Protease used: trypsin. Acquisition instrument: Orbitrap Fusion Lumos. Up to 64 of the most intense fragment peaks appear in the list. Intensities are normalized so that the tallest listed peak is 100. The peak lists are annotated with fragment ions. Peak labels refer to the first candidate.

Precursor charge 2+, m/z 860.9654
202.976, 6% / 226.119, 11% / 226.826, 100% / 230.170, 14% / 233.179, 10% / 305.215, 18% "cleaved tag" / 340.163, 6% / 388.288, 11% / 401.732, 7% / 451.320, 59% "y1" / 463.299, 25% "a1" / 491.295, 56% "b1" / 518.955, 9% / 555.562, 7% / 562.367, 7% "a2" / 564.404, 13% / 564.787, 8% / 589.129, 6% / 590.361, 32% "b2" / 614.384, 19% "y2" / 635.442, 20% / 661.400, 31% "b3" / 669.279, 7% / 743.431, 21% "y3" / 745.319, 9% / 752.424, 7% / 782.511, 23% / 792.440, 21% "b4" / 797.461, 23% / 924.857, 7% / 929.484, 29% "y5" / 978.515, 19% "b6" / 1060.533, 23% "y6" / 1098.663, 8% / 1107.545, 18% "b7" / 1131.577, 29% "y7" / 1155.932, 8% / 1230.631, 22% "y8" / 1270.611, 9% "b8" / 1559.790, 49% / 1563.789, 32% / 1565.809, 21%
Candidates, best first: {"[+304.2071]-WVAMGEEYK[+304.2071]": 0.99}
Modifications: a TMTpro tag on the N-terminus and a TMTpro tag on K9
Formula: C67[13C]14H123N13[15N]4O21S
Theoretical neutral mass: 1719.9151 Da
Mass error: +0.7 ppm
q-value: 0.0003
Observed mass: 1719.916 Da
Residues the ladder does not order: G5-E6